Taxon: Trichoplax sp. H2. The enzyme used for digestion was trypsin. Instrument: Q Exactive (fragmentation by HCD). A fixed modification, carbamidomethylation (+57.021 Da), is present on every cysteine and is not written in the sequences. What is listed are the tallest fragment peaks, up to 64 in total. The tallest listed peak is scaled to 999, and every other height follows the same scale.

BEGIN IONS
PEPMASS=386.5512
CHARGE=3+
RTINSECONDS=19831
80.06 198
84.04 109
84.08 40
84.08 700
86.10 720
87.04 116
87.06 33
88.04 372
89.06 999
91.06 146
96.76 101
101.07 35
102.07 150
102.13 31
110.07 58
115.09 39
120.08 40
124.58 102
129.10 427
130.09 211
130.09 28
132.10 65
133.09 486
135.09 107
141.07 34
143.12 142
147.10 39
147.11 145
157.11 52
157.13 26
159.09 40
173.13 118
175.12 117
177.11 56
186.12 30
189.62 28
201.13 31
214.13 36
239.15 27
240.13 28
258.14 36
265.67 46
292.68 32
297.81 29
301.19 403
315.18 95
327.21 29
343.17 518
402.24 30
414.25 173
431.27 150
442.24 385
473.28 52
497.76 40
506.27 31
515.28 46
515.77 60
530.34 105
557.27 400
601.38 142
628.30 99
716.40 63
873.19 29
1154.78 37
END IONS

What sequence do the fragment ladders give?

The precursor ion (m/z 386.5512, charge 3+) has a neutral mass of 1156.632 Da.

y series read C-terminus first; origin at water plus a proton (19.018):
y1 147.11: +128.09 = K
y3 431.27: +284.16 = a gap (could be Q + R, in either order)
y4 530.34: +99.07 = V
y5 601.38: +71.04 = A
y6 716.40: +115.02 = D
Delta (MH+ - last y): 441.24 = a gap of unknown composition

In the b series, reading runs from the N-terminus and begins at a proton (1.007):
b2 214.13: +213.12 = a gap (could be G + R, or N + V, in either order)
b3 343.17: +129.04 = E
b4 442.24: +99.07 = V
b5 557.27: +115.03 = D
b6 628.30: +71.03 = A

Partial sequence: [213.12]EVDAV[284.16]K.

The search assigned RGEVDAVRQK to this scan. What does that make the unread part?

- RG: calculated 213.123, observed 213.12
- RQ: calculated 284.160, observed 284.16
The peptide's calculated mass is 1156.631 Da.

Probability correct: 0.99
Fragment assignments: y1 +K = 147.11 | y3 +RQ = 431.27 | y4 +V = 530.34 | y4²⁺ = 265.67 | y5 +A = 601.38 | y5²⁺ = 301.19 | y6 +D = 716.40 | b2 +RG = 214.13 | b3 +E = 343.17 | b4 +V = 442.24 | b5 +D = 557.27 | b6 +A = 628.30 | b9²⁺ +VRQ = 506.27 | y1-H2O = 129.10 | y1-NH3 = 130.09 | y2-NH3 = 258.14 | y3-NH3 = 414.25 | y5-NH3²⁺ = 292.68 | b9-NH3²⁺ = 497.76 | a3 = 315.18 | int. AVR = 327.21 | imm E-H2O = 84.04 | imm K-NH3 = 84.08 | imm D = 88.04 | imm Q = 101.07